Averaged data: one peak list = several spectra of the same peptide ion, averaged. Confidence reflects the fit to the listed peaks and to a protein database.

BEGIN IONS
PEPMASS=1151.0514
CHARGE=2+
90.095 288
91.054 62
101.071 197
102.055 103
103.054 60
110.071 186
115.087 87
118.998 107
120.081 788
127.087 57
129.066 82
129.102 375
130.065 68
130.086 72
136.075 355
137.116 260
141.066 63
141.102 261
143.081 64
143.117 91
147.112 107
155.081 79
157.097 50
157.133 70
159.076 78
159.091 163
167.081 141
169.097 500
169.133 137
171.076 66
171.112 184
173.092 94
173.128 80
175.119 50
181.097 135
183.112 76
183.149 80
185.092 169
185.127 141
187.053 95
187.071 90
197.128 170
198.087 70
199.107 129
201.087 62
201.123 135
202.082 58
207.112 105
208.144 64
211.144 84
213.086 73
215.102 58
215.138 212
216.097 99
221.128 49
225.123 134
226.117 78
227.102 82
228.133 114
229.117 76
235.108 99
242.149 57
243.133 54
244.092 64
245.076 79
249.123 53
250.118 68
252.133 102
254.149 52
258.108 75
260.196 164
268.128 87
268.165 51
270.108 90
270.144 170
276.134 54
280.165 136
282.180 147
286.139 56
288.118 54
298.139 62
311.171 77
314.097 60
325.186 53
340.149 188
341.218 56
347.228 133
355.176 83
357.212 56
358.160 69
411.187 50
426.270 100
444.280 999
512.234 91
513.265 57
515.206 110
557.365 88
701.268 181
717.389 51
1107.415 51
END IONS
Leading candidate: EIDATCTFSN[Deamidated]QAFDSLIPSLK
Reliability: 90%
Modifications: deamidation on N10; Elemental formula: C101H157N23O36S; Calculated mass: 2300.0882 Da; Explained intensity: 33%
What each peak is: 101.07 is imm(Q); 102.06 is a1; 120.08 is imm(F); 129.10 is y1-18; 130.09 is y1-17; 147.11 is y1; 215.14 is a2; 225.12 is b2-18; 243.13 is b2; 260.20 is y2; 270.11 is internal DAT-18; 288.12 is internal DAT; 340.15 is b3-18; 347.23 is y3; 358.16 is b3; 411.19 is b4-18; 426.27 is y4-18; 444.28 is y4; 512.23 is b5-18; 557.37 is y5

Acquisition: The sample was sourced from Escherichia coli. Tandem mass spectra were obtained by HCD.